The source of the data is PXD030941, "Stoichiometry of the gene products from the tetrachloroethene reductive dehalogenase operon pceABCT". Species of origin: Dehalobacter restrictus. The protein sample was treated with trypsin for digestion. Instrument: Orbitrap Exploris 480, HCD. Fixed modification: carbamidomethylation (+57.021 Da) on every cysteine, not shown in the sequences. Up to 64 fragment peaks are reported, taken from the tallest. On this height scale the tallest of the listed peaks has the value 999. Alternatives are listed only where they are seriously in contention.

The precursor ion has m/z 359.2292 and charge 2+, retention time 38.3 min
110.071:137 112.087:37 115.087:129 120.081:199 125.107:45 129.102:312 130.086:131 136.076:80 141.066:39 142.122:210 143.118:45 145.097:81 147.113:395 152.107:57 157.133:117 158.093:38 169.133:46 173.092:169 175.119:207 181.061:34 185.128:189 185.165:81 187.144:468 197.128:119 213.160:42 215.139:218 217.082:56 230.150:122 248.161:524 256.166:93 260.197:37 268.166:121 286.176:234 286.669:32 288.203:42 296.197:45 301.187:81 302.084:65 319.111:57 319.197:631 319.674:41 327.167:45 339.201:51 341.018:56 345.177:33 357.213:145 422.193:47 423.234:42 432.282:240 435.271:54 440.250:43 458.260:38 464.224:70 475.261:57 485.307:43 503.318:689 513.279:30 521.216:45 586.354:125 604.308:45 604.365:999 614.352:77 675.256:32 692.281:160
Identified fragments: 129.102 [y1-H2O]; 130.086 [y1-NH3]; 145.097 [internal TA-CO]; 147.113 [y1]; 157.133 [internal AI-CO]; 173.092 [internal TA]; 185.128 [internal AI]; 187.144 [a2]; 197.128 [b2-H2O]; 215.139 [b2]; 230.150 [y2-H2O]; 248.161 [y2]; 256.166 [internal AIA]; 268.166 [b3-H2O]; 286.176 [b3]; 301.187 [y3-H2O]; 319.197 [y3]; 357.213 [internal TAIA]; 432.282 [y4]; 485.307 [y5-H2O]; 503.318 [y5]; 586.354 [y6-H2O]; 604.365 [y6]
Proposed peptide: ITAIATK
P(correct): 0.99
Modifications: none
Formula: C32H60N8O10
Mass error: +0.8 ppm
Backbone bonds with an ion: 6 of 6
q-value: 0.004
Source protein: Formate--tetrahydrofolate ligase (fhs, A0A857DEV4)
Location: 450-456